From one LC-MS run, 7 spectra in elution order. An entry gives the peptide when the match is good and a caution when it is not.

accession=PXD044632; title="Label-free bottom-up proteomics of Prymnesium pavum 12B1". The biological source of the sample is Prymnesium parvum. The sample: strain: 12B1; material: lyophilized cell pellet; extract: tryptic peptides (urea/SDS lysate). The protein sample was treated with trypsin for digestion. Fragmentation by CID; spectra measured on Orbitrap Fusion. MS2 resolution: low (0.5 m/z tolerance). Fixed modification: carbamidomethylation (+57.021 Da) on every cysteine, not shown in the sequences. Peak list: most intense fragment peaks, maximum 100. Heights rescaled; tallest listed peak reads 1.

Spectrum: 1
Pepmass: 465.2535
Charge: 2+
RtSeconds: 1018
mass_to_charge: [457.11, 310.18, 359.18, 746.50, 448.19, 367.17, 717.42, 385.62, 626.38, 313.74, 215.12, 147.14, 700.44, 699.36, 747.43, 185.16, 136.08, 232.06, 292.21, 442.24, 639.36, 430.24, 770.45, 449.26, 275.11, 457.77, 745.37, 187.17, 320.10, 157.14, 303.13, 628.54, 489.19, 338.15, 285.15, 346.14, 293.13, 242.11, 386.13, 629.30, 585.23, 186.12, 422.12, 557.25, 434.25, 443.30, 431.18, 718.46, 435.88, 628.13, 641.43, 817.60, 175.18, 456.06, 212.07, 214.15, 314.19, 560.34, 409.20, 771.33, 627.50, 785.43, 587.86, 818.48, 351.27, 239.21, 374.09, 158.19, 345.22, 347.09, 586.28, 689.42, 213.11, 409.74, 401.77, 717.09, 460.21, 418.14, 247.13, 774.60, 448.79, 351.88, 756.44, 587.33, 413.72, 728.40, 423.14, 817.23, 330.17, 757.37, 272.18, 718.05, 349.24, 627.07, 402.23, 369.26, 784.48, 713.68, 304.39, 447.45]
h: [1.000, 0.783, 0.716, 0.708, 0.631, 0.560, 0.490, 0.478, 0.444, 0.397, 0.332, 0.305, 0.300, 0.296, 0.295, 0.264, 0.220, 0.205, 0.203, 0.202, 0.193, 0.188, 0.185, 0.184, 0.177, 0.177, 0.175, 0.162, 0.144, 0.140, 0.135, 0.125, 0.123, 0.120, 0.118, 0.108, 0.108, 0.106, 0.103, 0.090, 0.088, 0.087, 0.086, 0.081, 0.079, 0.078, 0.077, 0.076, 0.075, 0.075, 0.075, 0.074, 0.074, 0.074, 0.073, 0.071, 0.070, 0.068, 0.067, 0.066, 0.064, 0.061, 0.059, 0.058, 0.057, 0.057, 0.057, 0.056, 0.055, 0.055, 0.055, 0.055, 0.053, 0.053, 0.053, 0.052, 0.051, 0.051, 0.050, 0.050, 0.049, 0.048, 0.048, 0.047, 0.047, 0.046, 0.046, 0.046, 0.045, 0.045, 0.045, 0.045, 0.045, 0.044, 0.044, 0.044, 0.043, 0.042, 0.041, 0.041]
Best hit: LAEEALAGR
ID confidence: 75%
Could also be: anything else (prob. 25%)
Fragment assignments: 175.18 is y1, 232.06 is y2, 303.13 is y3, 745.37 is y7, 185.16 is b2, 314.19 is b3, 285.15 is y3-H2O, 157.14 is a2 or y1-H2O, 457.11 is parent-NH3²⁺

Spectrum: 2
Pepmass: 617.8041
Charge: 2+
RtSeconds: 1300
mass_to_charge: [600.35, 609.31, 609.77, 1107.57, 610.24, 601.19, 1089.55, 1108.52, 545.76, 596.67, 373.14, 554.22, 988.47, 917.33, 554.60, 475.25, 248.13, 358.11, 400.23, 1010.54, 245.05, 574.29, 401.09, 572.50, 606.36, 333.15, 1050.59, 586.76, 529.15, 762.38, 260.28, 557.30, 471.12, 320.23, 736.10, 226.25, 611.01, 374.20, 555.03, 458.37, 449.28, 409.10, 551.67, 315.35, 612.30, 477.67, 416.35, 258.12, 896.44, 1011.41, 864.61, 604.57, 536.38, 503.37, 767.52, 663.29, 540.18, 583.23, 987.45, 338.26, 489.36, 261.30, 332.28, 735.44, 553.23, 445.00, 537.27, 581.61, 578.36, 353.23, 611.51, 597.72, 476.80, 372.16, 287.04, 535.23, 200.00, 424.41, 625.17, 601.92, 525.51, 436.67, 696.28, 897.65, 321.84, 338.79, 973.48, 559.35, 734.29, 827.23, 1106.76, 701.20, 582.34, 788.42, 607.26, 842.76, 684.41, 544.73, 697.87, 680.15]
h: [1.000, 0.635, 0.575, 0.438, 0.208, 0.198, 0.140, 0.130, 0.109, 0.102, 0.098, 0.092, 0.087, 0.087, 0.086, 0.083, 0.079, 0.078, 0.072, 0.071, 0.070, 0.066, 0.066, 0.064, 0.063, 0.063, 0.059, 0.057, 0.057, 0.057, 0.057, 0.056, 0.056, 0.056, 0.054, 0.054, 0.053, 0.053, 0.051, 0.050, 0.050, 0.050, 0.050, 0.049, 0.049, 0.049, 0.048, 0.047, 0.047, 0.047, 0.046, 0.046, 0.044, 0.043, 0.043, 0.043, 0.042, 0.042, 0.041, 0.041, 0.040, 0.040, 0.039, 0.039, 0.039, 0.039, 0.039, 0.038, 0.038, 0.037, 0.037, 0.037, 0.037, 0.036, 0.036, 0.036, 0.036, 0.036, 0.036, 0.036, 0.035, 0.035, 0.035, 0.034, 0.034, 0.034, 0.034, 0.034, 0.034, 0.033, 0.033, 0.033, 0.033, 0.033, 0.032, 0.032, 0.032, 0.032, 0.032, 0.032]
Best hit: none found

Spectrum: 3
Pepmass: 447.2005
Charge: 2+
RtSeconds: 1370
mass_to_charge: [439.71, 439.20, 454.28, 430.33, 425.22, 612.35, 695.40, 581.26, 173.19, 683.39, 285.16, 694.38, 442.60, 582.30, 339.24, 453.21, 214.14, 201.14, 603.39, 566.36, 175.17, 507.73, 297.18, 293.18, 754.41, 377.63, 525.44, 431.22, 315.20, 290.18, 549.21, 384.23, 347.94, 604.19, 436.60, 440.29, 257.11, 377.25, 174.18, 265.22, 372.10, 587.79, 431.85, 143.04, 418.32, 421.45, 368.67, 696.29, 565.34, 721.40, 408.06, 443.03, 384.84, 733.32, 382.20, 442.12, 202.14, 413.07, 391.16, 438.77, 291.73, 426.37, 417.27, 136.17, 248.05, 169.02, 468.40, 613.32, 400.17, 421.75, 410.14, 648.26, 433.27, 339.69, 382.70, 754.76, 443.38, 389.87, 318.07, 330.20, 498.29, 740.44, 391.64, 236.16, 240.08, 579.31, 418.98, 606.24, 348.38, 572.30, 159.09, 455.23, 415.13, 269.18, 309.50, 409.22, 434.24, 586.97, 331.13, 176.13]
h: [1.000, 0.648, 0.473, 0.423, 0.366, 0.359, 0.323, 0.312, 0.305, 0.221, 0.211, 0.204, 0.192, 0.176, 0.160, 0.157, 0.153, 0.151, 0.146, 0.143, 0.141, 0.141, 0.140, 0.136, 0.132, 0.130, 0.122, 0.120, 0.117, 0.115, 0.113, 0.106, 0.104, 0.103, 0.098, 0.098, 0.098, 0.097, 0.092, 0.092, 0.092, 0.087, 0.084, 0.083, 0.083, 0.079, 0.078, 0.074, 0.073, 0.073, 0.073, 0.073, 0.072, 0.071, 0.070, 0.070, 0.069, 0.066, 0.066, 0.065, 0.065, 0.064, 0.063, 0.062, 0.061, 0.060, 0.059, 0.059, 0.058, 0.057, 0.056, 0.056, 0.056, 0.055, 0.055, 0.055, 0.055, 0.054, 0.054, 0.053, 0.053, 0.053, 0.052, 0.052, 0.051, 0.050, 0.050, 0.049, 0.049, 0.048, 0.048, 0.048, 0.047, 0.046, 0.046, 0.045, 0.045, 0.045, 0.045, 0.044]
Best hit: no reliable match

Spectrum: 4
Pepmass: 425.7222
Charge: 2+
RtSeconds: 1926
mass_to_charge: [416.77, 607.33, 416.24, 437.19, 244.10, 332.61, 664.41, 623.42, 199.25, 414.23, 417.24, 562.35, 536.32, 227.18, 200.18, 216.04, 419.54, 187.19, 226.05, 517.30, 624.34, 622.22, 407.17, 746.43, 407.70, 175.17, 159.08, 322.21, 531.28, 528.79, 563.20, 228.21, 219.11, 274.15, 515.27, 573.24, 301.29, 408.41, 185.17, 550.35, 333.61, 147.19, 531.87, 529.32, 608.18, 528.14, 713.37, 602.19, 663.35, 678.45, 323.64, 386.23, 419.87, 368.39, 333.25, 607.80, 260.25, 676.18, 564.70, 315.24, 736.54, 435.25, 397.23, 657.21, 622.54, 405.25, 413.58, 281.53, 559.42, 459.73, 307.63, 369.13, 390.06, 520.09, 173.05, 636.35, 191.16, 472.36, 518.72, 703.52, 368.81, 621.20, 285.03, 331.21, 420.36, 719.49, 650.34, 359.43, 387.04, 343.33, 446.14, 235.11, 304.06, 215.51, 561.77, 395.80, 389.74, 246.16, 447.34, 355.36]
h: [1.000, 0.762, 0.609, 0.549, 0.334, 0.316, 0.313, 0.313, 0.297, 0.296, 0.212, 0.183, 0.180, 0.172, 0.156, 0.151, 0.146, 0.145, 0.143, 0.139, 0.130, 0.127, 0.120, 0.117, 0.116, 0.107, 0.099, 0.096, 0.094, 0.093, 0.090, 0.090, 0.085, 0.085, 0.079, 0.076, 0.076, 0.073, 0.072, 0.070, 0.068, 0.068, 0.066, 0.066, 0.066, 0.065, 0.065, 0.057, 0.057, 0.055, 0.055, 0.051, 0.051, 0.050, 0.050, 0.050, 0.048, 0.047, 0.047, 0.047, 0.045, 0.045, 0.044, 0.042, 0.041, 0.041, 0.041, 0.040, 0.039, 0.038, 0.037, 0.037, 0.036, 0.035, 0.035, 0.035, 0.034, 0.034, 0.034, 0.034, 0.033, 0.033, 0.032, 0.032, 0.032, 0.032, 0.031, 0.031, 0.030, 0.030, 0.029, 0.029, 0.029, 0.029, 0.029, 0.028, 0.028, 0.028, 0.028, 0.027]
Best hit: NEGIYVR
ID confidence: 90%
Could also be: none
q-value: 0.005
Fragment assignments: 175.17 is y1, 274.15 is y2, 437.19 is y3, 550.35 is y4, 607.33 is y5, 244.10 is b2, 414.23 is b4, 226.05 is b2-H2O, 227.18 is b2-NH3, 216.04 is a2, 416.77 is parent-H2O²⁺

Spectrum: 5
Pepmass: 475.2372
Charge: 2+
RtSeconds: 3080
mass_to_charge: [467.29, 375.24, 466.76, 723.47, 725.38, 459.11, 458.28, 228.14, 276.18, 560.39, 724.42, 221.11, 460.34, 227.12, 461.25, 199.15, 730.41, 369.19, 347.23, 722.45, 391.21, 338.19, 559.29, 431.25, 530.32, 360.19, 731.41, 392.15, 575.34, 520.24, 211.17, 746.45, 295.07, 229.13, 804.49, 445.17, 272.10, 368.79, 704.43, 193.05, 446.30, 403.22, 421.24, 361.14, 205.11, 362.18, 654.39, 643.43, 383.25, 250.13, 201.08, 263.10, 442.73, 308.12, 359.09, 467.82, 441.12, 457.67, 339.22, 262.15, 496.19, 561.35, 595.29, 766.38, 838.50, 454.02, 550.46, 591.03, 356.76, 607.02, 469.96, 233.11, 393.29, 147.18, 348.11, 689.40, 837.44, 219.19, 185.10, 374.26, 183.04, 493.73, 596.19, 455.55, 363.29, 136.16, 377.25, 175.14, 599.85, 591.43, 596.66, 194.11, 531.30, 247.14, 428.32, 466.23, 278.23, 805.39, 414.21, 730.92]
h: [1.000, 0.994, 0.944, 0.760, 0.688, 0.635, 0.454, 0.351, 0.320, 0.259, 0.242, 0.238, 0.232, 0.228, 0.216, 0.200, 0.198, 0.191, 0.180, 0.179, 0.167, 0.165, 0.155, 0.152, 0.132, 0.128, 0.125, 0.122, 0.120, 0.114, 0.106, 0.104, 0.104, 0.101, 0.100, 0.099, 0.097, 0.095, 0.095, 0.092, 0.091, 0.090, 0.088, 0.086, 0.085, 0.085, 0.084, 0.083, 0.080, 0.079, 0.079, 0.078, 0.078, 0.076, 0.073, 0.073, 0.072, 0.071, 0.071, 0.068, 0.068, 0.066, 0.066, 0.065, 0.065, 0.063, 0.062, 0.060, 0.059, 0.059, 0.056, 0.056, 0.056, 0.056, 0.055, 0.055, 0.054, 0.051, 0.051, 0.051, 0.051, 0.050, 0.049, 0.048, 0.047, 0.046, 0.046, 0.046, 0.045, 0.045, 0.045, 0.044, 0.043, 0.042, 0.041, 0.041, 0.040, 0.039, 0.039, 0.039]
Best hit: not identified

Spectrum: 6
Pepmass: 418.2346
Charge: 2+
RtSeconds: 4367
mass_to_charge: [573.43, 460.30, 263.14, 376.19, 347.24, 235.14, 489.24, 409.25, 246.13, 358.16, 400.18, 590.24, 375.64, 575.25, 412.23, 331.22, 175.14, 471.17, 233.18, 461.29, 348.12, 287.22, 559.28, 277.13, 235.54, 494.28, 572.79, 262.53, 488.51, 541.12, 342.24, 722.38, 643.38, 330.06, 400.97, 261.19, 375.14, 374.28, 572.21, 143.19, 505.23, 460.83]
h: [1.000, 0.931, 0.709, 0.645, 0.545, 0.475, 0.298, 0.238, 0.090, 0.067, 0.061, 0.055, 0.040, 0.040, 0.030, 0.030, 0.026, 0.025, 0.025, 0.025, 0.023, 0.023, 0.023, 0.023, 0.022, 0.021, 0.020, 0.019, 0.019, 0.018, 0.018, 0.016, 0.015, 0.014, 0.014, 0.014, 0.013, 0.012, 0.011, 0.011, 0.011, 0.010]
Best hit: FLIDTAR
ID confidence: 65%
Could also be: FLDITAR (prob. 10%); anything else (prob. 25%)
Fragment assignments, taking the likeliest candidate: 175.14 is y1, 246.13 is y2, 347.24 is y3, 575.25 is y5, 489.24 is b4, 590.24 is b5, 471.17 is b4-H2O, 233.18 is a2, 409.25 is parent-H2O²⁺

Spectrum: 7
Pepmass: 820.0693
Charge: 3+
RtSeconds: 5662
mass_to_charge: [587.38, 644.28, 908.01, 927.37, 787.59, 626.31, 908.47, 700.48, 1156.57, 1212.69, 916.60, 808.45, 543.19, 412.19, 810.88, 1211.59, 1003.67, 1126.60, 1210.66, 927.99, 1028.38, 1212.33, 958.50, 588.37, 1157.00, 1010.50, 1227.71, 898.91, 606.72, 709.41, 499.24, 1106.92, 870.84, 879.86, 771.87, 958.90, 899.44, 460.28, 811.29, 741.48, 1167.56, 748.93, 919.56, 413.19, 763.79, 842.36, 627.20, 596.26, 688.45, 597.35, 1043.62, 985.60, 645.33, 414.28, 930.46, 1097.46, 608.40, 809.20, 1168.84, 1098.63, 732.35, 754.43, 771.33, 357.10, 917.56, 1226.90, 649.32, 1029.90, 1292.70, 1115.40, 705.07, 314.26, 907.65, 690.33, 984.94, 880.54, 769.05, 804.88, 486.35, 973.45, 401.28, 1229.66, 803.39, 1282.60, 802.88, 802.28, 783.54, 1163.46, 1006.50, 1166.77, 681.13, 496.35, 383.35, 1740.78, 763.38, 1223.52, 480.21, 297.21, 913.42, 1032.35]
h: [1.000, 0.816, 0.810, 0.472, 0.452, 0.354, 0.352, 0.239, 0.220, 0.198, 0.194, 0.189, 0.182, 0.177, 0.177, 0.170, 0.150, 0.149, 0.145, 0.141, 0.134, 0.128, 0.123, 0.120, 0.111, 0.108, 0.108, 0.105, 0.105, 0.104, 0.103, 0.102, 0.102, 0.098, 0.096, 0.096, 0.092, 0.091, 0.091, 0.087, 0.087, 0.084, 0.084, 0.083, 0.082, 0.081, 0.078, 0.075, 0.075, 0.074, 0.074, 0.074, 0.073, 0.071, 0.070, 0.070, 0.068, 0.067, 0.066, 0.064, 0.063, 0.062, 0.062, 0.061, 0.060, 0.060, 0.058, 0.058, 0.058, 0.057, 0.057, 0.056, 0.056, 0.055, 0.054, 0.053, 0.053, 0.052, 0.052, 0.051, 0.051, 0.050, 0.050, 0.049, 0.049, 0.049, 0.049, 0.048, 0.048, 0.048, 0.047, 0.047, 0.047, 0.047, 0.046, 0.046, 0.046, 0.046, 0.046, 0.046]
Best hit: no peptide assigned